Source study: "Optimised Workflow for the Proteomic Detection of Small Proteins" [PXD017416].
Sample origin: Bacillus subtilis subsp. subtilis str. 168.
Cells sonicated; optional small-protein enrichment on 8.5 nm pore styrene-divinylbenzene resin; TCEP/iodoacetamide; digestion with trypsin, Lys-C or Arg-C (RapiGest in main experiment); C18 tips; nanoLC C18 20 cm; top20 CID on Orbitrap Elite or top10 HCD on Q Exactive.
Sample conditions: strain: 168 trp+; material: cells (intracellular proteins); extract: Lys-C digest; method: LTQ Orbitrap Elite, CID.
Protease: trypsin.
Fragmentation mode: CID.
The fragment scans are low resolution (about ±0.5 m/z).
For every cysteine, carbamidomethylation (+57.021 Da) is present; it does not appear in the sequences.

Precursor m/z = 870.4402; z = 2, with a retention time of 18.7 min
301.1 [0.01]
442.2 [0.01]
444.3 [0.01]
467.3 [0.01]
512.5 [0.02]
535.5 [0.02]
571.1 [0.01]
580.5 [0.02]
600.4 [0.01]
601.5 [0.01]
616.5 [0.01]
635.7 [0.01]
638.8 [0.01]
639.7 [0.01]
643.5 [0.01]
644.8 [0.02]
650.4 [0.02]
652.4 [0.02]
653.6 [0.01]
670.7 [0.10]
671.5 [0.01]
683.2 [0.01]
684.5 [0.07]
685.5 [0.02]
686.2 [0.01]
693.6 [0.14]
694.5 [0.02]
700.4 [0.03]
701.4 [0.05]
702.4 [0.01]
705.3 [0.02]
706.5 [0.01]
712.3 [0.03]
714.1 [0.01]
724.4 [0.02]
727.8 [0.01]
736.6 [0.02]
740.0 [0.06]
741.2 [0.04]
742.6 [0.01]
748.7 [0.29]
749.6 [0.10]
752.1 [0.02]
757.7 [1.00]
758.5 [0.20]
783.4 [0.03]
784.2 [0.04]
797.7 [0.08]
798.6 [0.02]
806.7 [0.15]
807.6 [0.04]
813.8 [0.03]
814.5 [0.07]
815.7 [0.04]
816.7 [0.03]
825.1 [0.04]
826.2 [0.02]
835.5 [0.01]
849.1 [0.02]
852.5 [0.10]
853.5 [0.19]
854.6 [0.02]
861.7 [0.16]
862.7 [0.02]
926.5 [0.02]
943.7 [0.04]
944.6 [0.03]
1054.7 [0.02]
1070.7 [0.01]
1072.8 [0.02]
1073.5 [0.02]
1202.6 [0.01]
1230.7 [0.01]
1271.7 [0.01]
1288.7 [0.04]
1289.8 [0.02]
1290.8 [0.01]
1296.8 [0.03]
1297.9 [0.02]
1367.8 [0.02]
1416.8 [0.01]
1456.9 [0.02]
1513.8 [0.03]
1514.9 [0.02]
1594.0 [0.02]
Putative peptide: LLPQSEEEITRCHK
How sure: near certain
Could also be: none
Formula: C73H122N22O25S
Mass error: -0.8 ppm
Source protein: Fructose-1,6-bisphosphatase class 2 (glpX, Q03224)
Position in protein: 232-245
Taxon: Bacillus subtilis
Observed mass: 1738.866 Da
Fragment ions: 684.5 y5-17; 685.5 y5-17 isotope; 701.4 y5; 702.4 y5 isotope; 748.7 y12-18^2+; 757.7 y12^2+; 814.5 y6; 861.7 parent-18^2+; 943.7 y7; 944.6 y7 isotope; 1072.8 y8; 1288.7 y10; 1289.8 y10 isotope; 1296.8 b11; 1297.9 b11 isotope; 1456.9 b12; 1513.8 y12; 1514.9 y12 isotope